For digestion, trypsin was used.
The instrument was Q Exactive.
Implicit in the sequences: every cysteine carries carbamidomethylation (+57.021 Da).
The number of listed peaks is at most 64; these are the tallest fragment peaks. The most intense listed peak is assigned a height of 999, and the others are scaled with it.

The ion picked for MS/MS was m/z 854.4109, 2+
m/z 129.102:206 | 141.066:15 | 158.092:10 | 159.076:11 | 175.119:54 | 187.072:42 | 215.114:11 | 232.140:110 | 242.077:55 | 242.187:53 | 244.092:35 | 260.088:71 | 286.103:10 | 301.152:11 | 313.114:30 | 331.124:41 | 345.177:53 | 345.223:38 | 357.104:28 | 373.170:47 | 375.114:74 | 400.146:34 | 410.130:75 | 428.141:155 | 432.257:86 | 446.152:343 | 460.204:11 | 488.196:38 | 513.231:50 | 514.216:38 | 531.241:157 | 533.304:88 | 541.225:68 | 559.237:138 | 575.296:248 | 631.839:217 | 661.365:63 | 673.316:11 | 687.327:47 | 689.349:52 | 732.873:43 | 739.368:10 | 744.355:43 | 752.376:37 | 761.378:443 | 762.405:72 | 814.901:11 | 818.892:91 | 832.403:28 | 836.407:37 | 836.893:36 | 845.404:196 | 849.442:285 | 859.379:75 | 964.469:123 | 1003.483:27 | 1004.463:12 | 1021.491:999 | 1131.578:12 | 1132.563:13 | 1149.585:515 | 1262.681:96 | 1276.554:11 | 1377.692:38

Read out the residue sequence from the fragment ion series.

Precursor (2+) at m/z 854.4109: neutral mass 1706.807 Da.

y fragments, read from the C-terminus, starting with one water and one proton (19.018):
y1 175.119: +156.101 = R
y2 232.140: +57.021 = G
y3 345.223: +113.083 = L/I
y4 432.257: +87.034 = S
y5 533.304: +101.047 = T
y6 661.365: +128.061 = Q
y7 762.405: +101.040 = T
y8 849.442: +87.037 = S
y9 964.469: +115.027 = D
y10 1021.491: +57.022 = G
y11 1149.585: +128.094 = K
y12 1262.681: +113.096 = L/I
y13 1377.692: +115.011 = D
The last y ion falls 330.12 short of MH+, which corresponds to residues left unassigned

The b series goes from the N-terminus, and its starting value is a proton (1.007):
b? 187.072: +186.065 = a gap that could be W, or A + D, or E + G
b? 244.092: +57.020 = G
b? 331.124: +87.032 = S
b? 446.152: +115.028 = D
b? 559.237: +113.085 = L/I
b? 687.327: +128.090 = K
b? 744.355: +57.028 = G
b? 859.379: +115.024 = D
b? 1276.554: +417.175 = residues left unassigned

Result: <gap 186.065>GSDLKGDSTQTSLGR, incomplete where a mass is shown. Each L may be isoleucine.

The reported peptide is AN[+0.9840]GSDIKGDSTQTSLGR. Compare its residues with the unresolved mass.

AN[+0.9840] accounts for the 186.065 gap (calc. 186.064).
Peptide mass: 1706.807 Da (calculated).

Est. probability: 99%
What each peak is: y1-NH3 = 158.092 | a2 = 159.076 | y1 = 175.119 | b2 = 187.072 | y2-NH3 = 215.114 | y2 = 232.140 | int. N[+0.9840]GS-H2O = 242.077 | int. IK = 242.187 | b3 = 244.092 | int. N[+0.9840]GS = 260.088 | int. KGD = 301.152 | b4-H2O = 313.114 | b4 = 331.124 | y3 = 345.223 | int. GSDI = 373.170 | int. N[+0.9840]GSD = 375.114 | b5-H2O = 428.141 | y4 = 432.257 | b5 = 446.152 | a6 = 531.241 | y5 = 533.304 | b6-H2O = 541.225 | b6 = 559.237 | y11²⁺ = 575.296 | y12²⁺ = 631.839 | y6 = 661.365 | b7 = 687.327 | y13²⁺ = 689.349 | y14²⁺ = 732.873 | b8 = 744.355 | y15-H2O²⁺ = 752.376 | y15²⁺ = 761.378 | y7 = 762.405 | y16²⁺ = 818.892 | y8-NH3 = 832.403 | parent-H2O²⁺ = 845.404 | y8 = 849.442 | b9 = 859.379 | y9 = 964.469 | y10-H2O = 1003.483 | y10-NH3 = 1004.463 | y10 = 1021.491 | y11-H2O = 1131.578 | y11-NH3 = 1132.563 | y11 = 1149.585 | y12 = 1262.681 | b13 = 1276.554 | y13 = 1377.692